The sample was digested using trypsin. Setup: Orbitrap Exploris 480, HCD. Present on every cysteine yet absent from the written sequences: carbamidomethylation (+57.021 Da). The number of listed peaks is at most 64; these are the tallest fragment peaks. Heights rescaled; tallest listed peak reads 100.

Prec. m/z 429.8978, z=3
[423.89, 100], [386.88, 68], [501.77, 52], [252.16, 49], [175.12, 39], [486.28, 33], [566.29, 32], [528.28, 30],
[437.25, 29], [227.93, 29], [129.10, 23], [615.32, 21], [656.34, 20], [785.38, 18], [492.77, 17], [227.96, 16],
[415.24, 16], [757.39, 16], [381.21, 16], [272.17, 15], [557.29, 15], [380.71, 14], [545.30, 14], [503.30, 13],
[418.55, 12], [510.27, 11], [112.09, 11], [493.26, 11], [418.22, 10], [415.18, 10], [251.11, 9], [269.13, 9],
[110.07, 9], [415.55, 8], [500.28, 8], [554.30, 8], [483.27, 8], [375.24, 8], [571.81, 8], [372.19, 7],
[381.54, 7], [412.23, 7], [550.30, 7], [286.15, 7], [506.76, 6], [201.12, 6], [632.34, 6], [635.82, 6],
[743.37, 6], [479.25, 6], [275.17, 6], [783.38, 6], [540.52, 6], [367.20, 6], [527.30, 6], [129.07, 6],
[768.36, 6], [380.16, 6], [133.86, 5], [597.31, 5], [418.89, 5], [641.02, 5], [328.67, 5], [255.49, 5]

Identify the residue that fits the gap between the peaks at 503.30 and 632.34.
The match is glutamate (E): gap 129.04, residue mass 129.04.

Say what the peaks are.
175.12 y1 +R, 503.30 y4 +ATR, 252.16 y4^2, 632.34 y5 +E, 380.71 y6^2 +Q, 437.25 y7^2 +L, 501.77 y8^2 +E, 386.88 y9^3 +R, 286.15 b2 +ER, 528.28 b4 +EL, 656.34 b5 +Q, 328.67 b5^2, 785.38 b6 +E, 557.29 b9^2 +ATR, 415.24 y3-17, 486.28 y4-17, 615.32 y5-17, 743.37 y6-17, 372.19 y6-17^2, 492.77 y8-18^2, 493.26 y8-17^2, 510.27 b4-18, 500.28 a4, 757.39 a6, 423.89 p-18^3, 527.30 int. RELQ, 112.09 imm(R-17)

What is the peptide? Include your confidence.
ERELQEATRR [0.99]